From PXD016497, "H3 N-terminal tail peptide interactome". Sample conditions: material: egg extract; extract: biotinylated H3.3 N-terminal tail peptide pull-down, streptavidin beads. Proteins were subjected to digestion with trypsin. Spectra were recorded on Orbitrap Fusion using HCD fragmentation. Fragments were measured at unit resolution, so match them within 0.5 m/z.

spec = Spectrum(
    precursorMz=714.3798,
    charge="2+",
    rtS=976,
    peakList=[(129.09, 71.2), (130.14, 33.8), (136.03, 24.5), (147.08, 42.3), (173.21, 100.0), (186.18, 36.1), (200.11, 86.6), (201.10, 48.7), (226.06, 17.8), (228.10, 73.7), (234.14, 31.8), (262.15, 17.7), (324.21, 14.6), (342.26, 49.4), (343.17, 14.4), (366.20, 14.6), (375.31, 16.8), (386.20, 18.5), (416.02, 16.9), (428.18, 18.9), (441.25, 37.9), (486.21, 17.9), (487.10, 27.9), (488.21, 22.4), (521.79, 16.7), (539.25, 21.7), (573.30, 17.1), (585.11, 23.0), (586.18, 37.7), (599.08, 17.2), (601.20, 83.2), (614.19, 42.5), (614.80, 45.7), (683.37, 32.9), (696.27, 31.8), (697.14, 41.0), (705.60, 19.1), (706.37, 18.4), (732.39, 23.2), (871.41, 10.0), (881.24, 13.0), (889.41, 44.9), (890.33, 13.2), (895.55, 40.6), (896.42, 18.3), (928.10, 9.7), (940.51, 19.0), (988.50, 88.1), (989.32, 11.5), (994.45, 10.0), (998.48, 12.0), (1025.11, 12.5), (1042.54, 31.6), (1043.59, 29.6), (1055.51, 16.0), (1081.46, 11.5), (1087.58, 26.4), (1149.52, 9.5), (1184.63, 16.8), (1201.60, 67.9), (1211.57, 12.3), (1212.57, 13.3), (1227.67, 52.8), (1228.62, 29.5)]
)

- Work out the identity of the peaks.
  147.08 is y1 +K, 234.14 is y2 +S, 732.39 is y6, 895.55 is y7 +Y, 1042.54 is y8 +F, 521.79 is y8^2+, 1227.67 is y10 +GQ, 614.80 is y10^2+, 386.20 is b4, 696.27 is b6 +FY, 1081.46 is b9 +KEQ, 129.09 is y1-H2O, 173.21 is a2, 705.60 is precursor-H2O^2+, 136.03 is immonium Y, 896.42 is y7 M+1, 1228.62 is y10 M+1

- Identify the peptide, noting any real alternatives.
    TVGQFYKEQLSK | 0.99

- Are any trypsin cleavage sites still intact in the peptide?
  1, located after K7.